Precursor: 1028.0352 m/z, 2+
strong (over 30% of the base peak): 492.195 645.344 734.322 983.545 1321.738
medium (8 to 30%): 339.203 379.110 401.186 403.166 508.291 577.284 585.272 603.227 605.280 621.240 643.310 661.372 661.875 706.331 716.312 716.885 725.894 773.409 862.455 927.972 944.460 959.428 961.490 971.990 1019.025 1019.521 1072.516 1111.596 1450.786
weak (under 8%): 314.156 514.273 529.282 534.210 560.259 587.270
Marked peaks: 314.156 b3-18; 339.203 int PLQ; 379.110 int SMC(cam); 403.166 int C(cam)IE; 492.195 b4; 508.291 y4; 534.210 int MC(cam)IE; 577.284 a5; 587.270 b5-18; 605.280 b5; 645.344 y5; 661.372 y11^2; 661.875 y11^2+i; 706.331 a6; 716.312 b6-18; 716.885 y12-18^2; 725.894 y12^2; 734.322 b6; 773.409 y6; 862.455 y14^2; 927.972 y15^2; 944.460 b8; 983.545 y8; 1019.025 parent-18^2; 1019.521 parent-17^2; 1072.516 b9; 1111.596 y9; 1321.738 y11; 1450.786 y12
First choice: ISMC(cam)IEPLQPLQHGLYR
Confidence: firm, 99%
Modifications: carbamidomethylation on C4; Elemental formula: C91H147N25O25S2; Theoretical neutral mass: 2054.0441 Da; Error: +5.7 ppm; Bond coverage: 10 of 16; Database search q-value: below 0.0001; Precursor neutral mass: 2054.056 Da

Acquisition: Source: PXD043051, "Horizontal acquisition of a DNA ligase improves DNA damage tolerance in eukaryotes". The sample is from Adineta vaga. Conditions of this sample: material: whole animal soluble protein extract. Digest: trypsin. Instrument used: timsTOF Pro.